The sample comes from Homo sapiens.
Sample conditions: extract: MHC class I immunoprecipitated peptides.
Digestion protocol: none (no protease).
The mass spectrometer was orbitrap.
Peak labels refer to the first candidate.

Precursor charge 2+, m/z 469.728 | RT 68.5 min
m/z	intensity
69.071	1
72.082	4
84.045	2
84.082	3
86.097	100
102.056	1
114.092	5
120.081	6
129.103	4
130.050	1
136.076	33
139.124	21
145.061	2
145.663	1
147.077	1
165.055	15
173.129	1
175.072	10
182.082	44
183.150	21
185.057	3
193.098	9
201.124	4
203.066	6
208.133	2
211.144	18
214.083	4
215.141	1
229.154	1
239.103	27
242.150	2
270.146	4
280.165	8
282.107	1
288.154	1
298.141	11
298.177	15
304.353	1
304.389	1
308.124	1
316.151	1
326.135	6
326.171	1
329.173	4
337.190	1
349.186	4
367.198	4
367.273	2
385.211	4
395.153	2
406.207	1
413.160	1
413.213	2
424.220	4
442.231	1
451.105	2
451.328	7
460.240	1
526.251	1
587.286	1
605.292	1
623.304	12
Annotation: {"y1 +Y": 182.08, "y2 +G": 239.10, "y3 +S": 326.14, "y5 +LS": 526.25, "y6 +P": 623.30, "b2 +DS": 203.07, "b3 +I": 316.15, "y3-H2O": 308.12, "y4-H2O": 395.15, "y6-H2O": 605.29, "b2-H2O": 185.06, "b3-H2O": 298.14, "a2": 175.07, "a3": 288.15, "internal SG": 145.06, "internal SI-CO": 173.13, "internal IP-CO": 183.15, "internal SI": 201.12, "internal IP": 211.14, "internal SIP-H2O": 280.17, "internal SIP": 298.18, "internal PLSS": 385.21, "internal PLSSG": 442.23, "imm. L/I": 86.10, "imm. Y": 136.08}
Call: DSIPLSSGY
Reliability: secure, 99%
Formula: C41H63N9O16; Backbone bonds with an ion: 6 of 8; Neutral mass: 937.441 Da; Residues whose order the peaks leave open: D1-S2, L5-S6